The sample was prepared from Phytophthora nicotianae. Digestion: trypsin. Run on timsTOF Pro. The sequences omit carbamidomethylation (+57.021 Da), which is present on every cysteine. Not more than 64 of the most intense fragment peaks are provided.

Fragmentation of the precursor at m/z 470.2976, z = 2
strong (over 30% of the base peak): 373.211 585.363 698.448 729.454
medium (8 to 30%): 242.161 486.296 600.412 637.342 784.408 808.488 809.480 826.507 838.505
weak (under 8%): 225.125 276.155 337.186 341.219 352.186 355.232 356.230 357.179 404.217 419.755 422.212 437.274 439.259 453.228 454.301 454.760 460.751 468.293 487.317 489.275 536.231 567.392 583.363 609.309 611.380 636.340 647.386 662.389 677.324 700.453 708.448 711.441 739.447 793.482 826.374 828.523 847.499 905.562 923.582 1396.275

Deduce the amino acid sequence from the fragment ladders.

The precursor's neutral mass is 938.581 Da, given m/z 470.2976 and charge 2+.

The y-ion series, read from the C-terminus, with a start of 19.018 (water plus a proton):
y2 276.155: +257.137 = a gap that could be E + K, or R + T
y3 373.211: +97.056 = P
y4 486.296: +113.085 = L/I
y5 585.363: +99.067 = V
y6 698.448: +113.085 = L/I
y7 826.507: +128.059 = Q
From the end of the y ladder to the whole peptide (MH+): 113.08 = L/I

b series, N-terminal residue first, counted from a proton (1.007):
b ion 355.232: +354.225 = unidentified residues
b ion 454.301: +99.069 = V
b ion 567.392: +113.091 = L/I
b ion 793.482: +226.090 = a gap that could be E + P
Gap between the last b ion and the whole peptide (MH+, less water): 128.10 = K

From b 793.482, y 276.155 and the neutral mass: 129.04 = E

The peptide comes out as LQIVLPEK, calculated mass 938.580 Da. Telling L from I takes more than these masses.

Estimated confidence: high
Peak annotations:
225.125 → b2-NH3
276.155 → y2
341.219 → y6-NH3++
355.232 → b3
373.211 → y3
437.274 → b4-NH3
439.259 → VLPE internal
454.301 → b4
486.296 → y4
567.392 → b5
585.363 → y5
698.448 → y6
793.482 → b7
808.488 → y7-H2O
809.480 → y7-NH3
826.507 → y7